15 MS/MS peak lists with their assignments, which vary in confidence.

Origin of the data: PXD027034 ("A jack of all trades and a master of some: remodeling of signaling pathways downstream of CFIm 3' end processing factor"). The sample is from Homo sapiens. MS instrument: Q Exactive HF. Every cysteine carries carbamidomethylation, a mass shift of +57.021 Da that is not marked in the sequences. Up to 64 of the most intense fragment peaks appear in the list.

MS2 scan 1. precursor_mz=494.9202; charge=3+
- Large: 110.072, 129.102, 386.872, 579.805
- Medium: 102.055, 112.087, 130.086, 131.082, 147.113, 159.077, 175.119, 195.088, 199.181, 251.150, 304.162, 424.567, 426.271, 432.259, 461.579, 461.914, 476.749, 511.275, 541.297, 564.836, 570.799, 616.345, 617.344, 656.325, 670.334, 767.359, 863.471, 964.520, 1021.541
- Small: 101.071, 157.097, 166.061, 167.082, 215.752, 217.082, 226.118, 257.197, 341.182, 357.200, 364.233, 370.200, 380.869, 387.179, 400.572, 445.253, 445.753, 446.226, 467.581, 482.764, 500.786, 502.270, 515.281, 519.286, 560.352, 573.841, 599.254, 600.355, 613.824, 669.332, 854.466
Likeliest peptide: IIHGTAS(ph)YKKER (0.75); or IIHGT(ph)ASYKKER (0.25)
Positional isomers that this scan does not fully resolve.
Protein's organism: Homo sapiens
Peak assignments (first sequence): 102.055 [imm(E)], 110.072 [imm(H)], 112.087 [imm(R-NH3)], 175.119 [y1], 199.181 [a2], 304.162 [y2], 364.233 [b3], 432.259 [y3], 482.764 [y8-H3PO4^2+], 511.275 [y9-H3PO4^2+], 560.352 [y4], 579.805 [y10-H3PO4^2+], 863.471 [y7-H3PO4], 964.520 [y8-H3PO4], 1021.541 [y9-H3PO4]

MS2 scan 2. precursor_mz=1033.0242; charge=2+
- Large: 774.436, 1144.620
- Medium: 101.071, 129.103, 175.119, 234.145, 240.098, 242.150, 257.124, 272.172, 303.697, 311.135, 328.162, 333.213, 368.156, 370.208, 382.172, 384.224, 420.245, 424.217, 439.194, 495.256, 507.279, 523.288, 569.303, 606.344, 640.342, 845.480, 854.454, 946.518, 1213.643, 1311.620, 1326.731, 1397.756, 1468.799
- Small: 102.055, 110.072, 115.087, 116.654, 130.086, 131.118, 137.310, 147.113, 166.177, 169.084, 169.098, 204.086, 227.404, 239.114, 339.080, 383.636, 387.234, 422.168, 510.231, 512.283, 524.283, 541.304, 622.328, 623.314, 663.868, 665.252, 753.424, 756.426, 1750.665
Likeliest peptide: no peptide assigned

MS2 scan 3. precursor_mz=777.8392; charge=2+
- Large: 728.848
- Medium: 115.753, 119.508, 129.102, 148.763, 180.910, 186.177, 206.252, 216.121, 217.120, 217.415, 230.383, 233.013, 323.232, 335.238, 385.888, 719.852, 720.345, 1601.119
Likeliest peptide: unassigned

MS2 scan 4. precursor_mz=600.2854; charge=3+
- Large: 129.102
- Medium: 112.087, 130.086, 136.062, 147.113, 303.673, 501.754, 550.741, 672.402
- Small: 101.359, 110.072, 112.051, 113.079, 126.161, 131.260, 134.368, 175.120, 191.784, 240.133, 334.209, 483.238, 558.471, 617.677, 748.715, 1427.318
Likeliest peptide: no reliable match

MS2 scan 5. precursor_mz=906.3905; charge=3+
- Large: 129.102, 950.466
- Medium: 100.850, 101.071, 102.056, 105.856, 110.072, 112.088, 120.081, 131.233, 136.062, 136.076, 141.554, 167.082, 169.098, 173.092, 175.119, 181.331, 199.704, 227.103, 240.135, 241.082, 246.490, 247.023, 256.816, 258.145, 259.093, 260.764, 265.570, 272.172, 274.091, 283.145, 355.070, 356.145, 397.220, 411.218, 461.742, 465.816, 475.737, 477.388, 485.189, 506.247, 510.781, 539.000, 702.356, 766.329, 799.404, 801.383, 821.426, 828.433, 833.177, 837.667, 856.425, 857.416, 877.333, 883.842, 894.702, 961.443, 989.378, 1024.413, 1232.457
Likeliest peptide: no peptide assigned

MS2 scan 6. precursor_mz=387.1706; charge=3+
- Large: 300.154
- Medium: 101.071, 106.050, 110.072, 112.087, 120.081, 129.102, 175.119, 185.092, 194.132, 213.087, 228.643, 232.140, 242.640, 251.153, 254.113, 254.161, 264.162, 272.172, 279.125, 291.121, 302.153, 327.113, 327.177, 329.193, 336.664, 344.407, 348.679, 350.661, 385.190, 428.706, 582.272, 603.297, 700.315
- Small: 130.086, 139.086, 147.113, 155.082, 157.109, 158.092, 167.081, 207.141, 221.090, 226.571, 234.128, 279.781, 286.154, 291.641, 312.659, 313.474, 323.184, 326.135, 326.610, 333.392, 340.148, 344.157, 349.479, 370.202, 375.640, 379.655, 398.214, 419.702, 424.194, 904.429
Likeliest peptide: no peptide assigned

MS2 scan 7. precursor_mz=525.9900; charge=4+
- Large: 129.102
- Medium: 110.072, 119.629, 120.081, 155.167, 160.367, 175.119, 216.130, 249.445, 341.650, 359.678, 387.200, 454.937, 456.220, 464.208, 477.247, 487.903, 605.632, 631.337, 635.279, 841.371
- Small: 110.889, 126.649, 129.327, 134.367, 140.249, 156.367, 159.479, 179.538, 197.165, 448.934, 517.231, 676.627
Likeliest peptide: no confident match

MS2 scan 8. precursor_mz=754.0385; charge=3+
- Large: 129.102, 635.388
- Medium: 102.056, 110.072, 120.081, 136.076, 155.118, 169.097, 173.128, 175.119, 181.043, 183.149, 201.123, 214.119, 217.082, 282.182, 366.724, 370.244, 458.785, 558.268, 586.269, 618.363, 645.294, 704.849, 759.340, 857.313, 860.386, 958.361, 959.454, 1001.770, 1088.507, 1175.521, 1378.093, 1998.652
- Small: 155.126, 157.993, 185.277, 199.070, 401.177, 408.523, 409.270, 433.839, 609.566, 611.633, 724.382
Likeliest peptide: GLKAPPAPLAASEVTNSNS(ph)AER (0.90); or GLKAPPAPLAASEVTNS(ph)NSAER (0.10)
Positional isomers that this scan does not fully resolve.
Mods: phosphorylation on S19 | Mass error: +1.8 ppm | Explained intensity: 56% | Bond coverage: 7 of 21 | Protein's organism: Homo sapiens
Peak assignments (first sequence): 102.056 [imm(E)], 169.097 [int AP], 173.128 [int VT-CO], 175.119 [y1], 199.070 [int SE-H2O], 201.123 [int VT], 217.082 [int SE], 282.182 [b3-NH3], 366.724 [b8^2+], 370.244 [b4], 458.785 [b10^2+], 558.268 [y5-H3PO4], 618.363 [b7-NH3], 635.388 [b7], 645.294 [y6-H3PO4], 759.340 [y7-H3PO4], 857.313 [y7], 860.386 [y8-H3PO4], 958.361 [y8], 959.454 [y9-H3PO4], 1088.507 [y10-H3PO4], 1175.521 [y11-H3PO4]

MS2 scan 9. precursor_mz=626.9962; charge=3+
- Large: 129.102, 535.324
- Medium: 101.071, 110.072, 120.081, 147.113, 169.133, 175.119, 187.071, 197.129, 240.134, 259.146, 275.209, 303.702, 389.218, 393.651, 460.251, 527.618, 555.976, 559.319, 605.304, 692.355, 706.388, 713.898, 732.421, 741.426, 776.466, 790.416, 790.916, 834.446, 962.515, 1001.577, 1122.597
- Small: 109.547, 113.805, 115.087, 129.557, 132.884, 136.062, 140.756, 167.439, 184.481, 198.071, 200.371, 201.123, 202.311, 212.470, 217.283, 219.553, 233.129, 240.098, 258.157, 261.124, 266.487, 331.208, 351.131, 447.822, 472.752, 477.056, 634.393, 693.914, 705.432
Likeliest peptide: ADIPVKSS(ph)PQAAVPYKK (0.80); or ADIPVKS(ph)SPQAAVPYKK (0.15)
Positional isomers that this scan does not fully resolve.
Protein's organism: Homo sapiens
Peak assignments (first sequence): 101.071 [imm(Q)], 129.102 [y1-H2O], 147.113 [y1], 187.071 [b2], 275.209 [y2], 389.218 [int PYK], 535.324 [y4], 634.393 [y5], 692.355 [y12^2+], 705.432 [y6], 741.426 [y14-H3PO4^2+], 776.466 [y7], 790.416 [y14^2+], 790.916 [y14^2+ 13C], 1001.577 [y9]

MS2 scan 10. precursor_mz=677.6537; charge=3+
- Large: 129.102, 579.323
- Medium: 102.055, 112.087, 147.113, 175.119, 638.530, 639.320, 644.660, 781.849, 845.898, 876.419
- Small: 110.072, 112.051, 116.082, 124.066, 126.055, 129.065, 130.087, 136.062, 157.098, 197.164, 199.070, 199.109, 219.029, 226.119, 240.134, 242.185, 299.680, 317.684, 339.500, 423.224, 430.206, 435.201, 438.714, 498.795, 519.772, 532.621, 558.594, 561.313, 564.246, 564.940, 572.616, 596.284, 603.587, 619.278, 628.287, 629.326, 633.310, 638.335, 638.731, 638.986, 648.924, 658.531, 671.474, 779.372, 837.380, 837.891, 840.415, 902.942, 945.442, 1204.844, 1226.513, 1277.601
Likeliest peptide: none found

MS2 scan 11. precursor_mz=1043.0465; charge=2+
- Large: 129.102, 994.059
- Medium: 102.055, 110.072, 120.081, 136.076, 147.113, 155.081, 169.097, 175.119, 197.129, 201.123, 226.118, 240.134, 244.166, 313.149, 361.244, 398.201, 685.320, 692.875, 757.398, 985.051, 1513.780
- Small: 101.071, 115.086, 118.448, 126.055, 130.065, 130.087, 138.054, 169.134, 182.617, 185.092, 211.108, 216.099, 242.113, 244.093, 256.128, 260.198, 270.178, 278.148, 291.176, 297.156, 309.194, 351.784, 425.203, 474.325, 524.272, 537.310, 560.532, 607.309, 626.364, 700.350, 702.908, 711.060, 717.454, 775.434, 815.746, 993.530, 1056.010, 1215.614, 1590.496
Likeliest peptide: VS(ph)RLSTSTTIENIEITIK (0.25); or VSRLST(ph)STTIENIEITIK (0.20); or VSRLS(ph)TSTTIENIEITIK (0.15); or VSRLSTS(ph)TTIENIEITIK (0.15); or something else (0.25)
Positional isomers that this scan does not fully resolve.
Peak assignments (first sequence): 102.055 [imm(E)], 129.102 [y1-H2O], 130.087 [y1-NH3], 147.113 [y1], 169.097 [b2-H3PO4], 260.198 [y2], 361.244 [y3], 474.325 [y4], 626.364 [b6-H3PO4], 685.320 [b12^2+], 692.875 [b13-H3PO4^2+], 757.398 [b14-H3PO4^2+], 775.434 [y14^2+], 993.530 [y17^2+], 994.059 [p-H3PO4^2+], 1513.780 [b14-H3PO4]

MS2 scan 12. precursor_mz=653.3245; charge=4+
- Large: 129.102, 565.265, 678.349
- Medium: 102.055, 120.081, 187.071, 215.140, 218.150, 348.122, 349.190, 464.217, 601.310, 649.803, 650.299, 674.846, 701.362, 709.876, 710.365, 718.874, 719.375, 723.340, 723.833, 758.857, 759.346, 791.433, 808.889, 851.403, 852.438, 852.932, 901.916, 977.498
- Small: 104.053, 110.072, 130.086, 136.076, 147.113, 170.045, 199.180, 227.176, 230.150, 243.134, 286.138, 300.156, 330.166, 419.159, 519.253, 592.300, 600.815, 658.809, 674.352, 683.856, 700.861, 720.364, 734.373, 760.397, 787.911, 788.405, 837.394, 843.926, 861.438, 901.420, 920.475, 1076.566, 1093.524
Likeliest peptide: QS(ph)SAKRHLAEQFAVGEIITDMAK (0.60); or QSS(ph)AKRHLAEQFAVGEIITDMAK (0.35)
Positional isomers that this scan does not fully resolve.
Protein's organism: Homo sapiens
Peak assignments (first sequence): 102.055 [imm(E)], 104.053 [imm(M)], 110.072 [imm(H)], 120.081 [imm(F)], 129.102 [y1-H2O], 130.086 [y1-NH3], 147.113 [y1], 187.071 [int GE], 199.180 [int II-CO], 215.140 [int IT], 218.150 [y2], 227.176 [int II], 243.134 [int EI], 286.138 [int VGE], 300.156 [int GEI], 330.166 [b8^3+], 348.122 [int TDM], 349.190 [y3], 419.159 [int TDMA], 464.217 [y4], 565.265 [y5], 649.803 [b11-H2O^2+], 650.299 [b11-NH3^2+], 658.809 [b11^2+], 678.349 [y6], 718.874 [b13-H3PO4^2+], 719.375 [b13-H3PO4^2+ 13C], 723.340 [b12-H2O^2+], 723.833 [b12-NH3^2+], 758.857 [b13-H2O^2+], 759.346 [b13-NH3^2+], 791.433 [y7], 808.889 [b14-NH3^2+], 837.394 [b15-NH3^2+], 861.438 [b16-H3PO4^2+], 901.420 [b16-H2O^2+], 901.916 [b16-NH3^2+], 920.475 [y8], 977.498 [y9], 1076.566 [y10]

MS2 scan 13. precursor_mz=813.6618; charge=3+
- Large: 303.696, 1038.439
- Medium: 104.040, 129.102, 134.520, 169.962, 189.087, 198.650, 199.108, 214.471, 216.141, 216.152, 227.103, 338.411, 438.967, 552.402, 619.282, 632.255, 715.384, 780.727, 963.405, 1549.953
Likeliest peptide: no peptide assigned

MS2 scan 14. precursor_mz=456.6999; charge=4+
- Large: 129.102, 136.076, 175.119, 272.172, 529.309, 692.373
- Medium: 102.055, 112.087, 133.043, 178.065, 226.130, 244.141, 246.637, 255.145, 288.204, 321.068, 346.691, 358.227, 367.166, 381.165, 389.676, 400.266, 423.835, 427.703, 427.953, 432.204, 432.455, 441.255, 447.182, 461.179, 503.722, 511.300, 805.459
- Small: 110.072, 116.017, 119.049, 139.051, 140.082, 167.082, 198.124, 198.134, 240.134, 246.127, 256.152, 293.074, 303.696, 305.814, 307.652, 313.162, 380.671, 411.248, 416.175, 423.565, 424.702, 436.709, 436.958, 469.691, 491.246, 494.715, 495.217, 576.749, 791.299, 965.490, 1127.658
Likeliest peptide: RSS(ph)KCCCIYEKPR (0.75); or RS(ph)SKCCCIYEKPR (0.25)
Positional isomers that this scan does not fully resolve.
Protein's organism: Homo sapiens
Peak assignments (first sequence): 102.055 [imm(E)], 112.087 [imm(R-NH3)], 133.043 [imm(C(cam))], 136.076 [imm(Y)], 175.119 [y1], 226.130 [b2-H2O], 244.141 [b2], 255.145 [y2-NH3], 256.152 [y4-H2O^2+], 272.172 [y2], 293.074 [int CC-CO], 313.162 [b3-H3PO4], 321.068 [int CC], 346.691 [y5^2+], 381.165 [b6-H3PO4^2+], 400.266 [y3], 432.204 [p-H3PO4^4+], 432.455 [p-H3PO4^4+ 13C], 441.255 [b4-H3PO4], 461.179 [b7-H3PO4^2+], 511.300 [y4-H2O], 529.309 [y4], 692.373 [y5], 805.459 [y6], 965.490 [y7]

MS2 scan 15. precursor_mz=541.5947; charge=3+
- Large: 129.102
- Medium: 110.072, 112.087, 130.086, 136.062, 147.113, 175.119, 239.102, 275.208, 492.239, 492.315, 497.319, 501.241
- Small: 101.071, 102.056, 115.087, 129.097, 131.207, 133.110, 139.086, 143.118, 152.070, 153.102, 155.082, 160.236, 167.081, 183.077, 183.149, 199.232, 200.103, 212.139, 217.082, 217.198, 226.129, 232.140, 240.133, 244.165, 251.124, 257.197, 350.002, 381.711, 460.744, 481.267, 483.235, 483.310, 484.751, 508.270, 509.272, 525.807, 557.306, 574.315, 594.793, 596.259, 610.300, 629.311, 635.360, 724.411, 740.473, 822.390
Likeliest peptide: no confident match